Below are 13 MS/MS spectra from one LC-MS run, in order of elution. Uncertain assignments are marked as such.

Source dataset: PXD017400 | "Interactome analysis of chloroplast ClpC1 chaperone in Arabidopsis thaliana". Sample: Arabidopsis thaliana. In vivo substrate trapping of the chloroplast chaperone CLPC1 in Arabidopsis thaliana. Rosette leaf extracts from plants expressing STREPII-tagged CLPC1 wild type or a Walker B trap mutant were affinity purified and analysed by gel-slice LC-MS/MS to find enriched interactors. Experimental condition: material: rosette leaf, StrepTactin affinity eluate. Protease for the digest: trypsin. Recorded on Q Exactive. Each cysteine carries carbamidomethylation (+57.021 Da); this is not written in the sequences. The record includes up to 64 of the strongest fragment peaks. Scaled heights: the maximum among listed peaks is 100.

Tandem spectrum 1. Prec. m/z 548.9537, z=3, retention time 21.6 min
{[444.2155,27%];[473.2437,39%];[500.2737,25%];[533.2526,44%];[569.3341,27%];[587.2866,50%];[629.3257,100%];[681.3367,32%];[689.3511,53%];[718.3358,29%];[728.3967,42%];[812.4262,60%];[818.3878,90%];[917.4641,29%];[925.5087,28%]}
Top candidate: SKAVESSEVVEIDPR [90%]
Modified residues: none
Elemental formula: C69H117N19O27
Fragment ions: y4 (500.2737); y5 (629.3257); y6 (728.3967); b7 (689.3511); b8 (818.3878); b9 (917.4641)

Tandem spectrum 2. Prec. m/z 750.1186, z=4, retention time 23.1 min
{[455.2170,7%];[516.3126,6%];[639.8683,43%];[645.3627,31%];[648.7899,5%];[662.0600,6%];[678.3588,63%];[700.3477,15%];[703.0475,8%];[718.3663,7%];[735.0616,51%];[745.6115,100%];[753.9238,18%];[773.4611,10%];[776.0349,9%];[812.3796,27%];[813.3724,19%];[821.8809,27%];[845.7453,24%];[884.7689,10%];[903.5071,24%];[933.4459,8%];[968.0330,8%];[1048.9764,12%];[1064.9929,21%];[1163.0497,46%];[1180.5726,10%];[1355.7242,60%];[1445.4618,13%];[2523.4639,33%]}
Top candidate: EAFDAKDDAEKADHVPVEEQKEVIER [60%]
Fragment ions: y4 (516.3126); y5 (645.3627); y6 (773.4611); y11 (1355.7242); y11 2+ (678.3588); y22 3+ (845.7453); b15 2+ (821.8809); b19 2+ (1048.9764); b15-NH3 2+ (813.3724); precursor-H2O 4+ (745.6115); int(PVEE) (455.2170)

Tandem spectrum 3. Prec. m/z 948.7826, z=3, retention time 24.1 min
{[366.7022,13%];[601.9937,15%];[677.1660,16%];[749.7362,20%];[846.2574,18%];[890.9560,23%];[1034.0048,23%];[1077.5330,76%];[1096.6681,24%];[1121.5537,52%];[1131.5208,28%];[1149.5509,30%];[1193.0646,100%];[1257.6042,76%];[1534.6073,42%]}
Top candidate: TTQESGSSGASASAFNDQQDRTSTLGLK [60%]
Fragment ions: y16 2+ (890.9560); y20 2+ (1034.0048); y21 2+ (1077.5330); y23 2+ (1149.5509); y24 2+ (1193.0646); y25 2+ (1257.6042)

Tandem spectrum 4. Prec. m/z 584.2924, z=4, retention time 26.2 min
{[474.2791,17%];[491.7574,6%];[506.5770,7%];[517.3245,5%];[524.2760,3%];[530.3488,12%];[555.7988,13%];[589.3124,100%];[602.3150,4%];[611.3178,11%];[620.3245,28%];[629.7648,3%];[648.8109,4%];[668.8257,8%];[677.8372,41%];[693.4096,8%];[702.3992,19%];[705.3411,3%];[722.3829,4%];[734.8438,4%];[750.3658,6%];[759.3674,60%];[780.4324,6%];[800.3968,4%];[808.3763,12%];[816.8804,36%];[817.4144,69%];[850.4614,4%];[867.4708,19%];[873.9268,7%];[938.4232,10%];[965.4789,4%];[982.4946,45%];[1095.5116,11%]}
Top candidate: RIGFDLDYDEKDSSYNRIK [99%]
Modified residues: none
Elemental formula: C102H156N28O35
Fragment ions: y4 (530.3488); y5 (693.4096); y6 (780.4324); y7 (867.4708); y8 (982.4946); y8 2+ (491.7574); y9 2+ (555.7988); y10 2+ (620.3245); y11 2+ (677.8372); y12 2+ (759.3674); y12 3+ (506.5770); y13 2+ (816.8804); b4 (474.2791); b5 (589.3124); b6 (702.3992); b7 (817.4144); b9 (1095.5116); y8-NH3 (965.4789); y10-H2O 2+ (611.3178); y11-H2O 2+ (668.8257); y12-H2O 2+ (750.3658); y13-NH3 2+ (808.3763); b7-NH3 (800.3968)

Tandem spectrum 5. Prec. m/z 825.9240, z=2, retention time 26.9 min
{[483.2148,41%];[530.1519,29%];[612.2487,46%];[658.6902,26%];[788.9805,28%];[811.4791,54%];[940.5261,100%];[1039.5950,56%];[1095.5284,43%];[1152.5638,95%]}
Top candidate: [Gln->pyro-Glu]-QLEEEVEVRGPPASK [90%]
Modified residues: cyclisation to pyroglutamate on the N-terminus
Elemental formula: C71H115N19O26
Fragment ions: y8 (811.4791); y9 (940.5261); y10 (1039.5950); b4 (483.2148); b5 (612.2487); b9 (1095.5284); b10 (1152.5638)

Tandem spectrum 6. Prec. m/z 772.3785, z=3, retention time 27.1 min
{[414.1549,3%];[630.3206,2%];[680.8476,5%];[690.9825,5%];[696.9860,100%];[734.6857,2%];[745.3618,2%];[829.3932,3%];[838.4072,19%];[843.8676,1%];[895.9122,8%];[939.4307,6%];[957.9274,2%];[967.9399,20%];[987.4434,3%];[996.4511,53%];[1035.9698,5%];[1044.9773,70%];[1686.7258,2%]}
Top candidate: ILPGGSDEGETSIEQAGRDVER [90%]
Modified residues: none
Elemental formula: C94H155N29O39
Fragment ions: y11 2+ (630.3206); y12 2+ (680.8476); y13 2+ (745.3618); y15 2+ (838.4072); y16 2+ (895.9122); y17 2+ (939.4307); y18 2+ (967.9399); y19 2+ (996.4511); y20 2+ (1044.9773); y20 3+ (696.9860); y21 3+ (734.6857); y15-H2O 2+ (829.3932); y19-H2O 2+ (987.4434); y20-H2O 2+ (1035.9698)

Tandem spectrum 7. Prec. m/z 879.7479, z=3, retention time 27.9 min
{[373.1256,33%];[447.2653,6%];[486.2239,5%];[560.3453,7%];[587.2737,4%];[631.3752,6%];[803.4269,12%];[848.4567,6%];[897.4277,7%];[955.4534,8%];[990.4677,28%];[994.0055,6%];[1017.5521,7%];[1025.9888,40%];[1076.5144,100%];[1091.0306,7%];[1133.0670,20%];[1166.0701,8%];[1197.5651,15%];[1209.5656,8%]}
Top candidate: NEEITAADENEKEM[Oxidation]TLGDALTQAK [90%]
Modified residues: oxidation on M14
Elemental formula: C107H177N29O46S
Fragment ions: y5 (560.3453); y6 (631.3752); y8 (803.4269); y10 (1017.5521); y16 2+ (897.4277); y18 2+ (990.4677); y19 2+ (1025.9888); y20 2+ (1076.5144); y21 2+ (1133.0670); y22 2+ (1197.5651); b4 (486.2239); b5 (587.2737)

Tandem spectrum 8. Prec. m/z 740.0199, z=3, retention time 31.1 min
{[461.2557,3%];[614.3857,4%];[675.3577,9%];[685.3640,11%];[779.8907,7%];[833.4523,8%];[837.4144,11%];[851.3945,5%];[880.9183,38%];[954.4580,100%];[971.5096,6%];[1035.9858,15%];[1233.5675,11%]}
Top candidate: FYFSDQQLRDQDQQPFR [90%]
Modified residues: none
Elemental formula: C99H140N28O31
Fragment ions: y5 (675.3577); y12 2+ (779.8907); y14 2+ (880.9183); y15 2+ (954.4580); y16 2+ (1035.9858)

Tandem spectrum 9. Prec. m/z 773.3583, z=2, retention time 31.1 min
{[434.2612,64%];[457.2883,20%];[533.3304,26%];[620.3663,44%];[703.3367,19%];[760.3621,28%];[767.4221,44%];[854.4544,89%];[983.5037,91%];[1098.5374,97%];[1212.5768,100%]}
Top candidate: ADFNDESFSVSISK [99%]
Modified residues: none
Elemental formula: C67H100N16O26
Fragment ions: y4 (434.2612); y5 (533.3304); y6 (620.3663); y7 (767.4221); y8 (854.4544); y9 (983.5037); y10 (1098.5374); y11 (1212.5768)

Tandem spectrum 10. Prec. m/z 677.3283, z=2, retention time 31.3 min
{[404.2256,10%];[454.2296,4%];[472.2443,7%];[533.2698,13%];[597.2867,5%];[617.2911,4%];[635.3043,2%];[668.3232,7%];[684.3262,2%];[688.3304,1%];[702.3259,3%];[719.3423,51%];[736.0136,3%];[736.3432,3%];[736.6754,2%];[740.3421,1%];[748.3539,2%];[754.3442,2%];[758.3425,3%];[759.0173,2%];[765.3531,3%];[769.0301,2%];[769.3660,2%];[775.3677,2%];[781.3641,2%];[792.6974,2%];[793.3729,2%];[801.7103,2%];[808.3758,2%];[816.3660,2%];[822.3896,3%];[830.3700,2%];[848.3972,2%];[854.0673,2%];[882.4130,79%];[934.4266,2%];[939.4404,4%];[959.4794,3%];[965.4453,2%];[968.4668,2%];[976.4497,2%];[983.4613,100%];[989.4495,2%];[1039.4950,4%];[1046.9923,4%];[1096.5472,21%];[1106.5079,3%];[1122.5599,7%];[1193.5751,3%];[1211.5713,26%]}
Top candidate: AADLTYWESAAR [99%]
Modified residues: none
Elemental formula: C60H88N16O20
Fragment ions: y4 (404.2256); y5 (533.2698); y6 (719.3423); y7 (882.4130); y8 (983.4613); y9 (1096.5472); y10 (1211.5713); b5 (472.2443); b6 (635.3043); y6-NH3 (702.3259); y8-H2O (965.4453); y10-H2O (1193.5751); y10-H2O 2+ (597.2867); b5-H2O (454.2296); b6-H2O (617.2911); precursor-H2O 2+ (668.3232)

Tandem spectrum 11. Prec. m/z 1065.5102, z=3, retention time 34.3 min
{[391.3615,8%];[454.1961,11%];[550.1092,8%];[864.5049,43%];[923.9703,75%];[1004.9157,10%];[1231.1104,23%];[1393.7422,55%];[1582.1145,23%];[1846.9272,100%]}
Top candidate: ALEEQYGGEEELPQNNPGFNNPPFKFTK [60%]
Fragment ions: y7 (864.5049); y12 (1393.7422); y16 (1846.9272); y16 2+ (923.9703); y22 2+ (1231.1104)

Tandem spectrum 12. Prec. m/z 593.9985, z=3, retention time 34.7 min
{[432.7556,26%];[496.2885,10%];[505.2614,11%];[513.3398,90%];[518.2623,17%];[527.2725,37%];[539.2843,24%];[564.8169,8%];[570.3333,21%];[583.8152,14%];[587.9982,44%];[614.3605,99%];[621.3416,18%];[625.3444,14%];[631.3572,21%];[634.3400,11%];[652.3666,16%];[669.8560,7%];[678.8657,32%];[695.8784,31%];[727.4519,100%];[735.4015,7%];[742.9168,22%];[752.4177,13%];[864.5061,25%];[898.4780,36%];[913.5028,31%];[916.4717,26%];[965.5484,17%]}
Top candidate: [Gln->pyro-Glu]-QALKDLYTHLTPIQR [99%]
Modified residues: cyclisation to pyroglutamate on the N-terminus
Elemental formula: C81H130N22O23
Fragment ions: y5 (614.3605); y6 (727.4519); y7 (864.5061); y7 2+ (432.7556); y8 (965.5484); y9 2+ (564.8169); y11 2+ (678.8657); y12 2+ (742.9168); b5 (539.2843); b6 (652.3666); b8 (916.4717); b9 2+ (527.2725); b10 2+ (583.8152); b11 2+ (634.3400); y4-NH3 (496.2885); y11-H2O 2+ (669.8560); b8-H2O (898.4780); b9-H2O 2+ (518.2623); precursor-H2O 3+ (587.9982)

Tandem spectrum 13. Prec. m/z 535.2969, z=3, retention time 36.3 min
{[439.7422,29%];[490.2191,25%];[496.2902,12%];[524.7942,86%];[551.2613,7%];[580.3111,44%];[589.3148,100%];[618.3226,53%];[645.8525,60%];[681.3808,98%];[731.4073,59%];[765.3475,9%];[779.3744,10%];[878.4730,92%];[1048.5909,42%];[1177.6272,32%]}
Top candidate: EIALEGLFLKEEGR [99%]
Modified residues: none
Elemental formula: C72H118N18O23
Fragment ions: y4 (490.2191); y5 (618.3226); y6 (731.4073); y7 (878.4730); y7 2+ (439.7422); y8 2+ (496.2902); y9 (1048.5909); y9 2+ (524.7942); y10 (1177.6272); y10 2+ (589.3148); y11 2+ (645.8525); y12 2+ (681.3808); y10-H2O 2+ (580.3111)